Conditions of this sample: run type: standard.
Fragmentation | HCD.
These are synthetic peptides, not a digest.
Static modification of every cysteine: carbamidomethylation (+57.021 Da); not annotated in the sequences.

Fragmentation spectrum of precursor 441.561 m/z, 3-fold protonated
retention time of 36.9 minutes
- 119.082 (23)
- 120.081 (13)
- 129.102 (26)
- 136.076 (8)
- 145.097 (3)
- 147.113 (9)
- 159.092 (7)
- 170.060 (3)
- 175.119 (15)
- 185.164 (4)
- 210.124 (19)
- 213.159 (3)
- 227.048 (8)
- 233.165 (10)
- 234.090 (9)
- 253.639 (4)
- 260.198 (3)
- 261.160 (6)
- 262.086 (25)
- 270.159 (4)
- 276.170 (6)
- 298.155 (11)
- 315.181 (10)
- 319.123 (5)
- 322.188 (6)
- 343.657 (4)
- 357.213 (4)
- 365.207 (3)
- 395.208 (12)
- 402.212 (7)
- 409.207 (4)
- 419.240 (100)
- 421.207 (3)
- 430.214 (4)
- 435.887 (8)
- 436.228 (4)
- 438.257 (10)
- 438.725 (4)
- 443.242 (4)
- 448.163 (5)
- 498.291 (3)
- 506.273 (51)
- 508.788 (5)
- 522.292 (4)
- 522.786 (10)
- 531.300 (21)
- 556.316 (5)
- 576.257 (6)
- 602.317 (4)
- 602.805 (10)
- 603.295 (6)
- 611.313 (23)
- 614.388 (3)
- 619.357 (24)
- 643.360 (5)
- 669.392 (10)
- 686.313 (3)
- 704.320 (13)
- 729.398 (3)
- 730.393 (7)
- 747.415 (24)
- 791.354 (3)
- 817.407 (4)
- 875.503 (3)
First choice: TCWKQLSPFR (0.99)
Modified residues: only the fixed ones; Formula: C60H91N17O15S; Monoisotopic mass: 1321.6601 Da; Matched intensity: 69%; Bond coverage: 9 of 9; Precursor neutral mass: 1321.661 Da
Fragment matches: y1 at 175.119 | y2 at 322.188 | y3 at 419.240 | y3++ at 210.124 | y4 at 506.273 | y4++ at 253.639 | y5 at 619.357 | y6 at 747.415 | y7 at 875.503 | y7++ at 438.257 | y8++ at 531.300 | y9++ at 611.313 | b2 at 262.086 | b3 at 448.163 | b4 at 576.257 | b5 at 704.320 | b6 at 817.407 | b6++ at 409.207 | y3-NH3 at 402.212 | y6-H2O at 729.398 | y6-NH3 at 730.393 | y6-H2O++ at 365.207 | y8-H2O++ at 522.292 | y8-NH3++ at 522.786 | y9-NH3++ at 602.805 | b5-H2O at 686.313 | b5-H2O++ at 343.657 | a2 at 234.090 | precursor-NH3+++ at 435.887 | internal-WK at 315.181 | internal-WKQ at 443.242 | imm(F) at 120.081 | imm(W) at 159.092